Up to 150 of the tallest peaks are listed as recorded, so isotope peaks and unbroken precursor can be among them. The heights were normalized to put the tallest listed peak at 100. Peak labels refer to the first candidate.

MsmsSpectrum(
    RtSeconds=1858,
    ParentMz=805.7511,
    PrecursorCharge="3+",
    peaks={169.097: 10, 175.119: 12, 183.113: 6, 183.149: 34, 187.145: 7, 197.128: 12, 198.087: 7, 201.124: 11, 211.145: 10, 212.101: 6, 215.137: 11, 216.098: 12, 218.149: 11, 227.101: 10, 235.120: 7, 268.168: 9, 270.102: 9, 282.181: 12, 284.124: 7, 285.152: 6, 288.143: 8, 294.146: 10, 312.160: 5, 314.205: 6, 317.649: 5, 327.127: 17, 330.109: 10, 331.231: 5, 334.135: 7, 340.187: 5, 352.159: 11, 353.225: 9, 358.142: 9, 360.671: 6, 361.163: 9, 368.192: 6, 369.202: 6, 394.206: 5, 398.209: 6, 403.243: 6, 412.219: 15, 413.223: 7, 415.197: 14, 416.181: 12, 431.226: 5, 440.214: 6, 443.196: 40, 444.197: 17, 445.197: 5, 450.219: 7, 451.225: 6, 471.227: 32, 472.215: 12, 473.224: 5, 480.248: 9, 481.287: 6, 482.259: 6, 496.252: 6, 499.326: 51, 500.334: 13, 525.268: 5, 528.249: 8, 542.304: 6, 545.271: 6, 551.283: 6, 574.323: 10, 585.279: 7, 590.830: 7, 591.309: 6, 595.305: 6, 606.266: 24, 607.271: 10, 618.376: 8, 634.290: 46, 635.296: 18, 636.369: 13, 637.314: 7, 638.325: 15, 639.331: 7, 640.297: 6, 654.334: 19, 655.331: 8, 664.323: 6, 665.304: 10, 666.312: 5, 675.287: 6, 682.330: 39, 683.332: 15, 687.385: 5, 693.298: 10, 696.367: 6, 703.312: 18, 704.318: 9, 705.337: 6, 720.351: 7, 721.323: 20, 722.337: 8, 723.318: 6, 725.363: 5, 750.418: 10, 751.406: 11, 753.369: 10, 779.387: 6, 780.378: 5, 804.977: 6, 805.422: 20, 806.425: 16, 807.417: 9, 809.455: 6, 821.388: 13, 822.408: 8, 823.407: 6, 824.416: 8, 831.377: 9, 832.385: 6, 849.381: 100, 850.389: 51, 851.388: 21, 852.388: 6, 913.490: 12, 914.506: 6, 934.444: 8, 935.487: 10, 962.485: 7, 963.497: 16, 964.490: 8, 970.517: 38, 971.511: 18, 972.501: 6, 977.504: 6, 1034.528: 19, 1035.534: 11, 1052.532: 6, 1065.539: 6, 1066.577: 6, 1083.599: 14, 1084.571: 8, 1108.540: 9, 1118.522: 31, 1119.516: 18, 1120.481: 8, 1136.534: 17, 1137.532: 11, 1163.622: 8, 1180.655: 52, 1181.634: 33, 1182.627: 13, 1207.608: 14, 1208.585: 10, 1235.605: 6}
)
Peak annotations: 218.149 -> y2, 331.231 -> y3, 499.326 -> y5, 750.418 -> y7, 913.490 -> y8, 970.517 -> y9, 1083.599 -> y10, 542.304 -> y10²⁺, 1180.655 -> y11, 590.830 -> y11²⁺, 358.142 -> b3, 471.227 -> b4, 634.290 -> b5, 721.323 -> b6, 849.381 -> b7, 962.485 -> b8, 1136.534 -> b10, 1235.605 -> b11, 201.124 -> y2-NH3, 314.205 -> y3-NH3, 1066.577 -> y10-NH3, 1163.622 -> y11-NH3, 197.128 -> b2-CH4SO, 294.146 -> b3-CH4SO, 703.312 -> b6-H2O, 831.377 -> b7-H2O, 1118.522 -> b10-H2O, 821.388 -> a7, 1108.540 -> a10, 1207.608 -> a11, 268.168 -> int. PIG, 282.181 -> int. PAL, 431.226 -> int. PIGY, 545.271 -> int. PIGYN, 682.330 -> int. PIGYNH, 500.334 -> y5 iso1, 635.296 -> b5 iso1, 683.332 -> int. PIGYNH iso1, 704.318 -> b6-H2O iso1, 832.385 -> b7-H2O iso1, 850.389 -> b7 iso1, 851.388 -> b7 iso2, 852.388 -> b7 iso3, 1119.516 -> b10-H2O iso1, 1137.532 -> b10 iso1
Proposed sequence: M[+15.9949]LD[-18.0106]LYSQISSVPIGYNHPALAK (good, 85%); other (speculative, 15%)
Modifications: oxidation on M1 and dehydration on D3
Matched intensity: 46%
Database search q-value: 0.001
From protein: 4-aminobutyrate aminotransferase, mitochondrial (Abat, P61922)
Protein's organism: Mus musculus
Observed mass: 2414.231 Da
Order not fixed by the main ion series: M1-D3, N16-H17, P18-A19, A21-K22

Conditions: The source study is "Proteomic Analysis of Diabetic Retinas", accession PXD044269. Sample from Mus musculus. Experimental condition: strain: C57BL/6J; material: retina; extract: global proteome (no glycan enrichment). For digestion, trypsin was used. The instrument was LTQ Orbitrap Velos, and the fragmentation method was HCD.